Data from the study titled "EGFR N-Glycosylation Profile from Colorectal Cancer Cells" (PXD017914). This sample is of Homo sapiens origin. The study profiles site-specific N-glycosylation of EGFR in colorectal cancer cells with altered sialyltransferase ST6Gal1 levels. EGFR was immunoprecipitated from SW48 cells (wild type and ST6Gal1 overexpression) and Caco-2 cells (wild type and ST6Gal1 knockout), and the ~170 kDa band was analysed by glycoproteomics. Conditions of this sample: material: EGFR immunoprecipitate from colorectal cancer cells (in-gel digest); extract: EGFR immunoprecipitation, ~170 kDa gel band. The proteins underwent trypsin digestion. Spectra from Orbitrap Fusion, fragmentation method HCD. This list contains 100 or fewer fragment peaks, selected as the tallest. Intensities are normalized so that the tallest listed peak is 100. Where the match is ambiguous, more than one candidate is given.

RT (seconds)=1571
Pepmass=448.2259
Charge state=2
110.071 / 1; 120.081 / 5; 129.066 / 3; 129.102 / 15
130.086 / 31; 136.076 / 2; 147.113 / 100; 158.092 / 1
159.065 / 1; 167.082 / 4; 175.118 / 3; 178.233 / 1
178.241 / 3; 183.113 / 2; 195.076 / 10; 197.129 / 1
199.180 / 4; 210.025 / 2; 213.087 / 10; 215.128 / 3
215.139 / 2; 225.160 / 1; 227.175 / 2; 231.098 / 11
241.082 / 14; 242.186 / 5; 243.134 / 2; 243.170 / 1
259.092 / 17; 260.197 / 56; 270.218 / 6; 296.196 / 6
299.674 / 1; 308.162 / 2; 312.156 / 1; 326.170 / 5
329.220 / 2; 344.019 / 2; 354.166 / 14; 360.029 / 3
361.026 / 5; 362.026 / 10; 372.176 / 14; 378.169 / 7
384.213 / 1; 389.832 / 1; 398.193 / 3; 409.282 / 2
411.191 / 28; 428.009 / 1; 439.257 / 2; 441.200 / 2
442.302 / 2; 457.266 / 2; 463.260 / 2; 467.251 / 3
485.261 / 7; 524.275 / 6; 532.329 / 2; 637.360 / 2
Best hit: EELLC(triox)LK, 0.45; EELIC(triox)LK, 0.45
Observed mass: 894.437 Da
Fragment ions, assuming the first: y1-H2O 129.10, y1-NH3 130.09, y1 147.11, int LL-CO 199.18, int EL-CO 215.14, int LL 227.18, a2 231.10, b2-H2O 241.08, y2-H2O 242.19, int EL 243.13, y2-NH3 243.17, b2 259.09, y2 260.20, b3-H2O 354.17, b3 372.18, int LLC(triox) 378.17, y3 411.19, a4 457.27, b4-H2O 467.25, b4 485.26, y4 524.28, y5 637.36